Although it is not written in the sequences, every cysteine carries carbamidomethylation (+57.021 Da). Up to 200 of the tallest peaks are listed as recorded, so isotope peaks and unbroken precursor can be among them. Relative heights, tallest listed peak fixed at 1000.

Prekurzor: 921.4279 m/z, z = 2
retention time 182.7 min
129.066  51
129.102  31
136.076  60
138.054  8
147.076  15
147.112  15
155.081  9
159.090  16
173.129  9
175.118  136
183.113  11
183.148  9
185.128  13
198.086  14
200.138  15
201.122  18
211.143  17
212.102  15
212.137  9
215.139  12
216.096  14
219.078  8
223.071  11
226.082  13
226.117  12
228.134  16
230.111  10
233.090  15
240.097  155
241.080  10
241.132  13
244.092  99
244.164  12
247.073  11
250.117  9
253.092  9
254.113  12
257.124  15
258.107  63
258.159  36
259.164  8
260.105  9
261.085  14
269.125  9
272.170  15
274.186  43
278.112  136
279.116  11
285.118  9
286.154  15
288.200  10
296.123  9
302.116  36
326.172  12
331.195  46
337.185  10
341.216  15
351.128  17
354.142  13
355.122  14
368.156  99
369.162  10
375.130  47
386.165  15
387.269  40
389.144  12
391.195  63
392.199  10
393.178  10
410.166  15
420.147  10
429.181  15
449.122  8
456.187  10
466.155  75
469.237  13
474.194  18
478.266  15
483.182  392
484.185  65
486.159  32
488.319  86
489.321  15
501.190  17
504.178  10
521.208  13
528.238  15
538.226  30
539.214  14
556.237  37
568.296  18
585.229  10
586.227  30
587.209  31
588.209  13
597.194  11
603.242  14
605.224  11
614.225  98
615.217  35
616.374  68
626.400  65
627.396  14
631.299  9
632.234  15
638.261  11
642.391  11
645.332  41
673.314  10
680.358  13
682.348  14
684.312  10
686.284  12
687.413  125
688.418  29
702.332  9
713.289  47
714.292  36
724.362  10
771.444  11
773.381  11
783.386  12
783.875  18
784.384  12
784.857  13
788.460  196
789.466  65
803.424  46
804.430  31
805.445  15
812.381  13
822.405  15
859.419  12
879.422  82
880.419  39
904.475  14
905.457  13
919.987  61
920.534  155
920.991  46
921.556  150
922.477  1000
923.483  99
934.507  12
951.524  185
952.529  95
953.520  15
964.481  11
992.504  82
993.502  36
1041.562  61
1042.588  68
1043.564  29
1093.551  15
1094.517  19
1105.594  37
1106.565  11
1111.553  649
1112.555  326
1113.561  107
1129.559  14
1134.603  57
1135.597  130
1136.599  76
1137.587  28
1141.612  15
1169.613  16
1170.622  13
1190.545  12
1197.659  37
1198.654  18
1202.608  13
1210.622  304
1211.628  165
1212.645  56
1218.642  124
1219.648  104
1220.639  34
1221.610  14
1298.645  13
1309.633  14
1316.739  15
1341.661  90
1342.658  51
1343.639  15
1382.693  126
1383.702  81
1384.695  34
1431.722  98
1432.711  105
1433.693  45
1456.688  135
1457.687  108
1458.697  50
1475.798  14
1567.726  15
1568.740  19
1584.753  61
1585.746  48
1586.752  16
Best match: EQQDMVCYTAQTLVR 99%
Formula: C76H124N22O27S2 | Source protein: Interleukin enhancer-binding factor 2 (ILF2, Q12905) | Taxon: Homo sapiens | Neutral mass: 1840.841 Da | Order not fixed by the main ion series: E1-Q2
Identified fragments:
* 136.076 = imm Y
* 175.118 = y1
* 215.139 = internal-TL
* 216.096 = internal-QD-CO
* 219.078 = internal-DM-CO
* 230.111 = a2
* 240.097 = b2-H2O
* 241.080 = b2-NH3
* 244.092 = internal-QD
* 247.073 = internal-DM
* 257.124 = internal-QQ
* 258.107 = b2
* 260.105 = internal-VC
* 274.186 = y2
* 368.156 = b3-H2O
* 369.162 = b3-H2O isotope
* 375.130 = internal-QDM
* 386.165 = b3
* 387.269 = y3
* 483.182 = b4-H2O
* 484.185 = b4-H2O isotope
* 488.319 = y4
* 489.321 = y4 isotope
* 501.190 = b4
* 614.225 = b5-H2O
* 616.374 = y5
* 632.234 = b5
* 687.413 = y6
* 688.418 = y6 isotope
* 713.289 = b6-H2O
* 714.292 = b6-H2O isotope
* 771.444 = y7-NH3
* 783.875 = y13-H2O(2+)
* 788.460 = y7
* 789.466 = y7 isotope
* 934.507 = y8-NH3
* 951.524 = y8
* 952.529 = y8 isotope
* 1093.551 = y9-H2O
* 1094.517 = y9-NH3
* 1111.553 = y9
* 1112.555 = y9 isotope
* 1113.561 = y9 2nd isotope
* 1210.622 = y10
* 1211.628 = y10 isotope
* 1341.661 = y11
* 1342.658 = y11 isotope
* 1456.688 = y12
* 1457.687 = y12 isotope
* 1458.697 = y12 2nd isotope
* 1567.726 = y13-NH3
* 1568.740 = y13-NH3 isotope
* 1584.753 = y13
* 1585.746 = y13 isotope
* 1586.752 = y13 2nd isotope

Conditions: Origin (species): Homo sapiens. Frag. method: HCD.